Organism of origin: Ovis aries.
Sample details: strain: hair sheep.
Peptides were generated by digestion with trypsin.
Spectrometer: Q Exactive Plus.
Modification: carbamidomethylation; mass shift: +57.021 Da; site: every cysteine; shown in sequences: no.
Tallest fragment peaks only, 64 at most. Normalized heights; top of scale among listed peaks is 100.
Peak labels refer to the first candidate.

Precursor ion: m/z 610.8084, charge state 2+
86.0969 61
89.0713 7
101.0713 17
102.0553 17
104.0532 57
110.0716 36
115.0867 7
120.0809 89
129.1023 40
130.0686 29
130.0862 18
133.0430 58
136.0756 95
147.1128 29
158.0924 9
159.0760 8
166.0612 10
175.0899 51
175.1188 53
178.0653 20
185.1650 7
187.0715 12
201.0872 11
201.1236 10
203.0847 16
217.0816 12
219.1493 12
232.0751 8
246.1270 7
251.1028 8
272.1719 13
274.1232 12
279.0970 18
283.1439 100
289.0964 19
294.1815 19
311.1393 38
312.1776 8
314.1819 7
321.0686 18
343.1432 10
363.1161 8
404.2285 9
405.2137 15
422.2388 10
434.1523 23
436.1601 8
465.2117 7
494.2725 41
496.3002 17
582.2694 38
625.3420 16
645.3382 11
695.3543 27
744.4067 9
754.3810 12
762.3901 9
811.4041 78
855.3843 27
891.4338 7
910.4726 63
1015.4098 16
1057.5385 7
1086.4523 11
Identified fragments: 175.12 y1 +R, 312.18 y2 +H, 496.30 y4 +AL, 625.34 y5 +E, 754.38 y6 +E, 811.40 y7 +G, 910.47 y8 +V, 1057.54 y9 +F, 311.14 b2 +YF, 158.09 y1-NH3, 891.43 b8-H2O, 283.14 a2, 159.08 int GE-CO, 187.07 int GE, 201.09 int EA, 86.10 imm. L/I, 102.06 imm. E, 110.07 imm. H, 120.08 imm. F, 136.08 imm. Y
Proposed peptides:
1. YFVGEEALHR (confidence 0.99)
Error: +3.0 ppm
Bonds covered: 8 of 9
Protein match: Actin related protein T2 (ACTRT2, A0AC11D443)
Position in protein: 56-65
Precursor neutral mass: 1219.602 Da
Further peaks fit a co-eluting peptide: MACCLCQFK/2 at m/z 609.25, with 147.11 y1, 203.08 b2, 294.18 y2, 363.12 b3, 422.24 y3, 582.27 y4, 695.35 y5, 855.38 y6, 1015.41 y7, 1086.45 y8